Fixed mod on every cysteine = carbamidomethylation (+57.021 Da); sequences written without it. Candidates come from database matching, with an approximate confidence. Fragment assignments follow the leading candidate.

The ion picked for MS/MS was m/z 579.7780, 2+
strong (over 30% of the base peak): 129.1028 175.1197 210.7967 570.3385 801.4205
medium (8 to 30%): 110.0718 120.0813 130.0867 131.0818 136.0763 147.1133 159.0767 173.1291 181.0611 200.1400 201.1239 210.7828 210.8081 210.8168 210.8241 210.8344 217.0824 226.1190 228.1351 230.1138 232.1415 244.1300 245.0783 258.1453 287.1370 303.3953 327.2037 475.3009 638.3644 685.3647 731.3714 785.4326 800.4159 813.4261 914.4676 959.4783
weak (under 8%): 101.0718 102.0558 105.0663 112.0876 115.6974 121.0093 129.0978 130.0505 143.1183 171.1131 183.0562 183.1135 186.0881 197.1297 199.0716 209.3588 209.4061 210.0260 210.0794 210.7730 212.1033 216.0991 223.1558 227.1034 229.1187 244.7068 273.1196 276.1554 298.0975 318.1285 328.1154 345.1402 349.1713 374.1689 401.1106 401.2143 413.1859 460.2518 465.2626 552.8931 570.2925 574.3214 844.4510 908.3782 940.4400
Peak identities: 175.1197 [y1 +R]; 232.1415 [y2 +G]; 570.3385 [y5 +PQL]; 685.3647 [y6 +D]; 813.4261 [y7 +Q]; 914.4676 [y8 +T]; 245.0783 [b2 +DE]; 328.1154 [b3-H2O]; 217.0824 [a2]; 318.1285 [a3]; 345.1402 [int. TQD]; 101.0718 [imm(Q)]; 102.0558 [imm(E)]; 112.0876 [imm(R-NH3)]
Rank 1: DETQDPQLGR
Match probability: 99%
Theoretical neutral mass: 1157.5313 Da
Precursor error: +8.8 ppm
Backbone bonds with an ion: 6 of 9
Source protein: 2-oxoisovalerate dehydrogenase subunit alpha (Bckdha, Q9VHB8)
Position in protein: 82-91

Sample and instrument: Sample species: Drosophila melanogaster. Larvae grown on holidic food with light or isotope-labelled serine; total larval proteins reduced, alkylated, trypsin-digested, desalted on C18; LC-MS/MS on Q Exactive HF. The enzyme used for digestion was trypsin. Fragmented by HCD.